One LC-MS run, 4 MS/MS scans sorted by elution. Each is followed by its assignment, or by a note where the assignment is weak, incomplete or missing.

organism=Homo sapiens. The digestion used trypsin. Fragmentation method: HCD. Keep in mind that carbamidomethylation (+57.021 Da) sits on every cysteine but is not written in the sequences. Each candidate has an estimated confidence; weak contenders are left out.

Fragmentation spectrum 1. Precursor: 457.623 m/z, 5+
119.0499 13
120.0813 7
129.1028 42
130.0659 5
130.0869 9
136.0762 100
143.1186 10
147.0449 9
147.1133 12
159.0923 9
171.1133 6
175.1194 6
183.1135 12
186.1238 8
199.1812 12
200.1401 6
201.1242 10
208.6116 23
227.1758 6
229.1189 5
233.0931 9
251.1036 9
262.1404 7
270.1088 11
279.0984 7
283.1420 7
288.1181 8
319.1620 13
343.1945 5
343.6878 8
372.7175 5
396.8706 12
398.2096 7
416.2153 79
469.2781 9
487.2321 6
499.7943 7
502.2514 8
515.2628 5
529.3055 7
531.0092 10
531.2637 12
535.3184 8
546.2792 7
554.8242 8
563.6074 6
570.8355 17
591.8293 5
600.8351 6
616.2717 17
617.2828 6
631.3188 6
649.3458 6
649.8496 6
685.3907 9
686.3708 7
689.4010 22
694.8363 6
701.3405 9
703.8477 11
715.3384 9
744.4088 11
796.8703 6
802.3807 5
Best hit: YDGKWEVEEM[Oxidation]KESKLPGDK
Est. probability: 0.90
Explained intensity: 50%; Cleavages seen: 8 of 18; From protein: Calnexin (CANX, P27824); Position in protein: 100-118; Organism: Homo sapiens
Annotation:
119.0499 13 ?
120.0813 7 ?
129.1028 42 y1-H2O+
130.0659 5 ?
130.0869 9 y1-NH3+
136.0762 100 imm. Y
143.1186 10 ?
147.0449 9 ?
147.1133 12 y1+
159.0923 9 imm. W
171.1133 6 ?
175.1194 6 ?
183.1135 12 ?
186.1238 8 internal GK
199.1812 12 ?
200.1401 6 ?
201.1242 10 internal EV-CO
208.6116 23 y4++
227.1758 6 ?
229.1189 5 internal EV
233.0931 9 ?
251.1036 9 a2+
262.1404 7 y2+
270.1088 11 internal PGD
279.0984 7 b2+
283.1420 7 ?
288.1181 8 ?
319.1620 13 y3+
343.1945 5 ?
343.6878 8 ?
372.7175 5 y7++
396.8706 12 ?
398.2096 7 ?
416.2153 79 y4+
469.2781 9 ?
487.2321 6 internal DGKW
499.7943 7 ?
502.2514 8 ?
515.2628 5 ?
529.3055 7 y5+
531.0092 10 ?
531.2637 12 ?
535.3184 8 ?
546.2792 7 ?
554.8242 8 ?
563.6074 6 ?
570.8355 17 ?
591.8293 5 ?
600.8351 6 ?
616.2717 17 ?
617.2828 6 ?
631.3188 6 ?
649.3458 6 ?
649.8496 6 ?
685.3907 9 ?
686.3708 7 ?
689.4010 22 ?
694.8363 6 y12-H2O++
701.3405 9 ?
703.8477 11 y12++
715.3384 9 ?
744.4088 11 ?
796.8703 6 ?
802.3807 5 ?

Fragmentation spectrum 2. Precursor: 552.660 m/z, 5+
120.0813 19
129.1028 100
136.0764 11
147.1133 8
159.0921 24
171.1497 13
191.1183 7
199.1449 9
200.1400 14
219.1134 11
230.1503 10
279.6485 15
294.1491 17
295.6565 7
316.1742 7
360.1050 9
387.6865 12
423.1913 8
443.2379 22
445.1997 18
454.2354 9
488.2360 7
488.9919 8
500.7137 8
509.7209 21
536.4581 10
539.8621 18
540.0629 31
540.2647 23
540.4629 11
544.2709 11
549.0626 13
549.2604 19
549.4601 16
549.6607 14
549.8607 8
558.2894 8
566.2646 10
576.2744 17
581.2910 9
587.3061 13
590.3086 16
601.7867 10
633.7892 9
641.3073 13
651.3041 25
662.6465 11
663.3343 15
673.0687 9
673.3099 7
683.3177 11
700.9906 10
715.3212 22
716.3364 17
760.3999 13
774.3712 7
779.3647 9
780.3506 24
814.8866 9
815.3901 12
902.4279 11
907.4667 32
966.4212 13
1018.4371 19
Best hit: AKKDDTDDEIAKYDGKWEVEEM[Oxidation]K
Est. probability: 0.99
Explained intensity: 73%; Cleavages seen: 17 of 22; From protein: Calnexin (CANX, P27824); Position in protein: 88-110; Organism: Homo sapiens
Annotation:
120.0813 19 ?
129.1028 100 y1-H2O+
136.0764 11 imm. Y
147.1133 8 y1+
159.0921 24 imm. W
171.1497 13 ?
191.1183 7 ?
199.1449 9 ?
200.1400 14 b2+
219.1134 11 ?
230.1503 10 y2-CH4SO+
279.6485 15 b5++
294.1491 17 y2+
295.6565 7 ?
316.1742 7 ?
360.1050 9 internal DDE
387.6865 12 b7++
423.1913 8 y3+
443.2379 22 ?
445.1997 18 b8++
454.2354 9 ?
488.2360 7 y4-CH4SO+
488.9919 8 ?
500.7137 8 b9-H2O++
509.7209 21 b9++
536.4581 10 ?
539.8621 18 prec-CH4SO^5
540.0629 31 prec-CH4SO^5 13C
540.2647 23 prec-CH4SO^5 13C2
540.4629 11 prec-CH4SO^5 13C3
544.2709 11 ?
549.0626 13 prec-H2O^5
549.2604 19 prec-NH3^5
549.4601 16 prec-NH3^5 13C
549.6607 14 prec-NH3^5 13C2
549.8607 8 prec-NH3^5 13C3
558.2894 8 b5+
566.2646 10 b10++
576.2744 17 y9++
581.2910 9 y14+++
587.3061 13 y5-CH4SO+
590.3086 16 ?
601.7867 10 b11++
633.7892 9 y10++
641.3073 13 ?
651.3041 25 y5+
662.6465 11 y16+++
663.3343 15 ?
673.0687 9 ?
673.3099 7 ?
683.3177 11 y11-CH4SO++
700.9906 10 y17+++
715.3212 22 y11++
716.3364 17 ?
760.3999 13 ?
774.3712 7 b7+
779.3647 9 y12++
780.3506 24 y6+
814.8866 9 y13++
815.3901 12 y13++ 13C
902.4279 11 y7-CH4SO+
907.4667 32 ?
966.4212 13 y7+
1018.4371 19 b9+

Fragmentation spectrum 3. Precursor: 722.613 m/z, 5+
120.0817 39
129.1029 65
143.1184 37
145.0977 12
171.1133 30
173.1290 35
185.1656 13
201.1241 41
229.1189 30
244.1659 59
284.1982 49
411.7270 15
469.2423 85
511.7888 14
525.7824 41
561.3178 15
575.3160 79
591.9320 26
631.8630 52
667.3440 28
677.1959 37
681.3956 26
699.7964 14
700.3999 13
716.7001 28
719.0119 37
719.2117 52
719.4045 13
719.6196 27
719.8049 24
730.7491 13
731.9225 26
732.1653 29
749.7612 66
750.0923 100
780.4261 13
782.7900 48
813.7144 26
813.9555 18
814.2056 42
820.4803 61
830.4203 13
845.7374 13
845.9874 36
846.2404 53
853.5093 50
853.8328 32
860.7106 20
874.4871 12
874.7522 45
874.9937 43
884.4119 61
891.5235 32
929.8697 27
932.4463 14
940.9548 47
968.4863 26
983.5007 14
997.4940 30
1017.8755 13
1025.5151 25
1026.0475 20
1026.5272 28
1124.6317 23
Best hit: LDKSQIHDIVLVGGSTRIPKIQ[Deamidated]KLLQDFFNGK
Est. probability: 0.50
Other contenders: LDKSQIHDIVLVGGSTRIPKIQKLLQDFFNGK as its M+1 isotope (prob. 0.25); LDKSQIHDIVLVGGSTRIPKIQKLLQDFFN[Deamidated]GK (prob. 0.10); another sequence or form (prob. 0.15)
From protein: Heat shock cognate 71 kDa protein (HSPA8, P11142); Position in protein: 326-357; Organism: Homo sapiens
Annotation, taking the likeliest candidate:
120.0817 39 imm. F
129.1029 65 y1-H2O+
143.1184 37 ?
145.0977 12 ?
171.1133 30 ?
173.1290 35 ?
185.1656 13 ?
201.1241 41 a2+
229.1189 30 b2+
244.1659 59 ?
284.1982 49 ?
411.7270 15 b7++
469.2423 85 b8++
511.7888 14 ?
525.7824 41 b9++
561.3178 15 ?
575.3160 79 b10++
591.9320 26 ?
631.8630 52 b11++
667.3440 28 ?
677.1959 37 ?
681.3956 26 b12++
699.7964 14 ?
700.3999 13 ?
716.7001 28 ?
719.0119 37 prec-H2O^5
719.2117 52 prec-NH3^5
719.4045 13 ?
719.6196 27 ?
719.8049 24 ?
730.7491 13 ?
731.9225 26 ?
732.1653 29 ?
749.7612 66 ?
750.0923 100 y20+++
780.4261 13 ?
782.7900 48 ?
813.7144 26 ?
813.9555 18 ?
814.2056 42 ?
820.4803 61 ?
830.4203 13 ?
845.7374 13 ?
845.9874 36 ?
846.2404 53 ?
853.5093 50 ?
853.8328 32 y23+++
860.7106 20 ?
874.4871 12 ?
874.7522 45 ?
874.9937 43 ?
884.4119 61 ?
891.5235 32 y24+++
929.8697 27 y25+++
932.4463 14 ?
940.9548 47 ?
968.4863 26 y8+
983.5007 14 ?
997.4940 30 ?
1017.8755 13 ?
1025.5151 25 ?
1026.0475 20 ?
1026.5272 28 ?
1124.6317 23 y20++

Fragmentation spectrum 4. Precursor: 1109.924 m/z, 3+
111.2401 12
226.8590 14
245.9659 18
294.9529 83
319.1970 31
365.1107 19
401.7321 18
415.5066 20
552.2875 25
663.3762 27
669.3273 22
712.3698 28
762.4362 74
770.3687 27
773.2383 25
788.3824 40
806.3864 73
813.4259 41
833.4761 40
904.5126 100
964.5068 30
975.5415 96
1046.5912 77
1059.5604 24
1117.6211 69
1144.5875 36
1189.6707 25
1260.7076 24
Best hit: TTASTTAATPAAVPAGTTAAAAAAAAAAAAAAVTSGVATK
Est. probability: 0.90
Explained intensity: 59%; Cleavages seen: 10 of 39; From protein: Transmembrane protein 158 (TMEM158, Q8WZ71); Position in protein: 261-300; Organism: Homo sapiens
Annotation:
111.2401 12 ?
226.8590 14 ?
245.9659 18 ?
294.9529 83 ?
319.1970 31 y3+
365.1107 19 ?
401.7321 18 ?
415.5066 20 ?
552.2875 25 ?
663.3762 27 y7+
669.3273 22 ?
712.3698 28 ?
762.4362 74 y8+
770.3687 27 ?
773.2383 25 ?
788.3824 40 b9-H2O+
806.3864 73 b9+
813.4259 41 ?
833.4761 40 y9+
904.5126 100 y10+
964.5068 30 ?
975.5415 96 y11+
1046.5912 77 y12+
1059.5604 24 ?
1117.6211 69 y13+
1144.5875 36 b13+
1189.6707 25 ?
1260.7076 24 ?